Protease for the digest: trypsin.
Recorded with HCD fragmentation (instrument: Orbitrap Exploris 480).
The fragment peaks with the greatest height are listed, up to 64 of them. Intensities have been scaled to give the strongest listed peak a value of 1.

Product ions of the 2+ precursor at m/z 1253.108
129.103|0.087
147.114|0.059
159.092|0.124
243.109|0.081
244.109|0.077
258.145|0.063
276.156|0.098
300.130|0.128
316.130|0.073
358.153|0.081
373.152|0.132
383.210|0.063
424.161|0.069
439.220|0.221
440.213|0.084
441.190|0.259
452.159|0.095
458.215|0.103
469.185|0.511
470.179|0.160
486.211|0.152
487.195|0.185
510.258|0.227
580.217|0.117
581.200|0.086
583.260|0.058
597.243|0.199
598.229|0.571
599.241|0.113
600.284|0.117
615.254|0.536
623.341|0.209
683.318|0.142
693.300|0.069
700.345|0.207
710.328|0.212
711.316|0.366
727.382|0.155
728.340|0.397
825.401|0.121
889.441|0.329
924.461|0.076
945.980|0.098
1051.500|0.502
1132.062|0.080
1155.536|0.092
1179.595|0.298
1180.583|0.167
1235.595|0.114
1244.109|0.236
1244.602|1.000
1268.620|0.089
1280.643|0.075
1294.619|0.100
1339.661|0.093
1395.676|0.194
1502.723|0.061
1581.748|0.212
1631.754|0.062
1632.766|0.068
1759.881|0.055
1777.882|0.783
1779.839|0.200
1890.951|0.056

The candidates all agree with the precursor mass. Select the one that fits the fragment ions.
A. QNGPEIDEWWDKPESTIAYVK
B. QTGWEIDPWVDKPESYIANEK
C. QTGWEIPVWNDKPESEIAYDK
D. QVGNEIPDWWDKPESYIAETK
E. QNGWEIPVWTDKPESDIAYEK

Candidate E: QNGWEIPVWTDKPESDIAYEK. Series b and y, matched ions: 4 for A, 3 for B, 5 for C, 2 for D and 22 for E.

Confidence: almost certain
What each peak is: 129.103 -> y1-H2O | 147.114 -> y1 | 159.092 -> immonium W | 243.109 -> b2 | 244.109 -> GW internal | 258.145 -> y2-H2O | 276.156 -> y2 | 300.130 -> b3 | 316.130 -> WE internal | 358.153 -> NGW internal | 373.152 -> GWE internal | 383.210 -> PVW internal | 439.220 -> y3 | 458.215 -> a4 | 469.185 -> b4-NH3 | 486.211 -> b4 | 487.195 -> NGWE internal | 510.258 -> y4 | 597.243 -> b5-H2O | 598.229 -> b5-NH3 | 615.254 -> b5 | 623.341 -> y5 | 700.345 -> a6 | 710.328 -> b6-H2O | 711.316 -> b6-NH3 | 727.382 -> PVWTDK internal | 728.340 -> b6 | 825.401 -> b7 | 889.441 -> y15²⁺ | 924.461 -> b8 | 945.980 -> y16²⁺ | 1051.500 -> y9 | 1132.062 -> y19²⁺ | 1179.595 -> y10 | 1244.109 -> p-H2O²⁺ | 1244.602 -> p-NH3²⁺ | 1294.619 -> y11 | 1395.676 -> y12 | 1581.748 -> y13 | 1777.882 -> y15 | 1890.951 -> y16